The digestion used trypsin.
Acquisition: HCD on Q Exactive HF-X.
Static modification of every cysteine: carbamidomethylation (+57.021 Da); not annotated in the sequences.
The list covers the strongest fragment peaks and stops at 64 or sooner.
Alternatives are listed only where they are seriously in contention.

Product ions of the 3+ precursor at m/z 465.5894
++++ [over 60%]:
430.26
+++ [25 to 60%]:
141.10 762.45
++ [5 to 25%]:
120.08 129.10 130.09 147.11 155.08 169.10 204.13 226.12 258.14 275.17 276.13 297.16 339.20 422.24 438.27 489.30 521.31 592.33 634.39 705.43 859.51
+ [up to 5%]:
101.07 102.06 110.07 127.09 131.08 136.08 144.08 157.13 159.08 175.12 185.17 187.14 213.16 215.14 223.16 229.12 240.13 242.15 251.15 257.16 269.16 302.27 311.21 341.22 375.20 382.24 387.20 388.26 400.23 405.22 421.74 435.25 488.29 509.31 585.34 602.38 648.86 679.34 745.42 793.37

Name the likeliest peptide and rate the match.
{"TGFKETELTLAGK": "high, 99%"}

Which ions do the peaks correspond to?
102.06 -> immonium E, 120.08 -> immonium F, 129.10 -> y1-H2O, 130.09 -> y1-NH3, 131.08 -> a2, 147.11 -> y1, 159.08 -> b2, 204.13 -> y2, 257.16 -> y3-H2O, 258.14 -> y3-NH3, 275.17 -> y3, 388.26 -> y4, 489.30 -> y5, 602.38 -> y6, 793.37 -> b7
Further peaks fit a co-eluting peptide: APGALVFQK, charge 2, m/z 465.77; its peaks: 169.10 -> b2, 226.12 -> b3, 297.16 -> b4, 422.24 -> y3, 509.31 -> b6, 521.31 -> y4, 634.39 -> y5, 705.43 -> y6, 762.45 -> y7, 859.51 -> y8